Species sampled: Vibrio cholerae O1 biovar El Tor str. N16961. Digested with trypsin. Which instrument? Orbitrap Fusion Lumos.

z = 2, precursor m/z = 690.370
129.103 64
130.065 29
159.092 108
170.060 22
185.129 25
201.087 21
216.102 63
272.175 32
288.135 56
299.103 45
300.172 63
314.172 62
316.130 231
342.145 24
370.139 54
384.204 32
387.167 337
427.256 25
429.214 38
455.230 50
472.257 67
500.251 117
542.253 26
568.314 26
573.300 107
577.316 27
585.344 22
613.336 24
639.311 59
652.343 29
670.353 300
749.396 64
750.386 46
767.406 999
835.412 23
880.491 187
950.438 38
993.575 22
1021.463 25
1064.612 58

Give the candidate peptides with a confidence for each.
WEAILPPPNGTGK, probability 99%

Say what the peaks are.
129.103  y_1-H2O
159.092  immonium W
185.129  internal AI
201.087  internal EA
288.135  a_2
314.172  internal EAI
316.130  b_2
384.204  y_8++
387.167  b_3
427.256  internal EAIL
472.257  a_4
500.251  b_4
573.300  y_6
585.344  a_5
613.336  b_5
652.343  y_7-H2O
670.353  y_7
749.396  y_8-H2O
750.386  y_8-NH3
767.406  y_8
880.491  y_9
993.575  y_10
1064.612  y_11

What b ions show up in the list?
b2, b3, b4 and b5.